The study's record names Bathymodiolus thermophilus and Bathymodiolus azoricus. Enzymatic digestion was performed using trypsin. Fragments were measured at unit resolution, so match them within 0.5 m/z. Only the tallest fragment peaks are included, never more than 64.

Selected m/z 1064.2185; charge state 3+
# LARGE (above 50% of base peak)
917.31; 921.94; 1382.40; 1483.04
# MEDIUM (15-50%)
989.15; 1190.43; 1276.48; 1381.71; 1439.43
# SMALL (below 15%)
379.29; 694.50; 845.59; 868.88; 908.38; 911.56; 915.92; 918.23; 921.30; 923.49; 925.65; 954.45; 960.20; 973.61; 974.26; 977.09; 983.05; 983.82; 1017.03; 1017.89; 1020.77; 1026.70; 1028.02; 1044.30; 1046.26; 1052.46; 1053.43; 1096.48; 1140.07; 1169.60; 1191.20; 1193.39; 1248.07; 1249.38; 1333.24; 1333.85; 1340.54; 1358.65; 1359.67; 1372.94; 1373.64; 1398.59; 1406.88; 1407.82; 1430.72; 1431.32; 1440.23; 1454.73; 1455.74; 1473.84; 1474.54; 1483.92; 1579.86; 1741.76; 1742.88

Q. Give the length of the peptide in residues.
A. Residue count: 30.

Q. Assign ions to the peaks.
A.
y3 +GFR: 379.29
y6 +SLD: 694.50
y8 +FL: 954.45
y10 +SQ: 1169.60
y14: 1579.86
y15^2 +R: 868.88
y16^2 +P: 917.31
y17^2 +I: 973.61
y18^2 +S: 1017.03
y20^2 +AS: 1096.48
y21^2 +S: 1140.07
y22^2 +T: 1190.43
y23^2 +D: 1248.07
y24^2 +G: 1276.48
y25^2 +N: 1333.24
y26^2 +P: 1381.71
y26^3: 921.94
y27^2 +D: 1439.43
y27^3: 960.20
y28^3 +S: 989.15
y29^3 +L: 1026.70
b14: 1358.65
b15 +P: 1455.74
b18^2 +RPL: 911.56
b24^2: 1249.38
b27^2 +SLD: 1406.88
y19-NH3^2: 1052.46
y26-H2O^2: 1372.94
y28-H2O^2: 1473.84
y28-H2O^3: 983.05
b21-H2O^2: 1046.26
y26-H2O^3 or y26-NH3^3: 915.92
y28^2 or y13: 1483.04
b14 13C: 1359.67

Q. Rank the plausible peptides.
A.
#1 LLSDPNGDTSASSIPRPLSLSQFLSLDGFR (very high, 99%)

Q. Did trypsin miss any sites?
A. Zero.